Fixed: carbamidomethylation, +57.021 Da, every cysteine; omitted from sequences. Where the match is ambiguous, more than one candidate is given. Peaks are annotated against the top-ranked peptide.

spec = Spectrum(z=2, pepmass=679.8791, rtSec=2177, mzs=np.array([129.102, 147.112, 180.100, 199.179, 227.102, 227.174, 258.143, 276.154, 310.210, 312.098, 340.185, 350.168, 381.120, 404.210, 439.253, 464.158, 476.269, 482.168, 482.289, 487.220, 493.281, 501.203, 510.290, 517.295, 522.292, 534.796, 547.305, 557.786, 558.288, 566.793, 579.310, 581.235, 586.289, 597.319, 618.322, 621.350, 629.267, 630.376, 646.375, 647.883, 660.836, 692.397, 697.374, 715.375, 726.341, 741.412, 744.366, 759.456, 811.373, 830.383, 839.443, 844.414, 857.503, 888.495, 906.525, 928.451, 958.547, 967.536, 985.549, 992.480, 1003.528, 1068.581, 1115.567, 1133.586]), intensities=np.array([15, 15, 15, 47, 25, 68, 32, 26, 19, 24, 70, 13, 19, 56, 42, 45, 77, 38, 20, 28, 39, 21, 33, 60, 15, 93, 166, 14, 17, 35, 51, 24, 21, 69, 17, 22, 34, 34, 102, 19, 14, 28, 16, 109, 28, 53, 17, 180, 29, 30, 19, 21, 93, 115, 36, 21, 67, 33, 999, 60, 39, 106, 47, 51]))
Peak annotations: 129.102 [y1-H2O], 147.112 [y1], 199.179 [a2], 227.102 [int. PE], 227.174 [b2], 258.143 [y2-H2O], 276.154 [y2], 310.210 [b3-CH4SO], 340.185 [int. PEL], 439.253 [int. PELV], 476.269 [y4], 487.220 [int. LM[+15.9949]PE], 493.281 [y9²⁺], 510.290 [int. PELVA], 534.796 [y10-CH4SO²⁺], 547.305 [y5], 557.786 [y10-H2O²⁺], 558.288 [y10-NH3²⁺], 566.793 [y10²⁺], 597.319 [int. PELVAS], 646.375 [y6], 647.883 [precursor-CH4SO²⁺], 759.456 [y7], 888.495 [y8], 906.525 [b9-CH4SO], 967.536 [y9-H2O], 985.549 [y9], 1068.581 [y10-CH4SO], 1115.567 [y10-NH3]
ID: LLM[+15.9949]PELVASIEK
Confidence: secure
Could also be: -
Modifications: oxidation on M3 | Chemical formula: C61H107N13O19S | Share of listed intensity explained: 68% | Backbone bonds with an ion: 9 of 11 | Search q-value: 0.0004 | Measured neutral mass: 1357.744 Da | Residues whose order the peaks leave open: S9-I10

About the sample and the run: The specimen is from Polytomella sp. SAG 198.80. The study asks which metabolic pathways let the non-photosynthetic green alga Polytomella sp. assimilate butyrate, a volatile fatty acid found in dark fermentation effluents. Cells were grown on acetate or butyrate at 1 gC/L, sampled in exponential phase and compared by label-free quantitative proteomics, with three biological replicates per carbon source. Recorded for this sample: strain: SAG 198.80; material: cells; medium: HAP medium with acetate (1 gC/L); time: exponential growth phase. Digestion enzyme: trypsin. Note that the instrument was Q Exactive HF.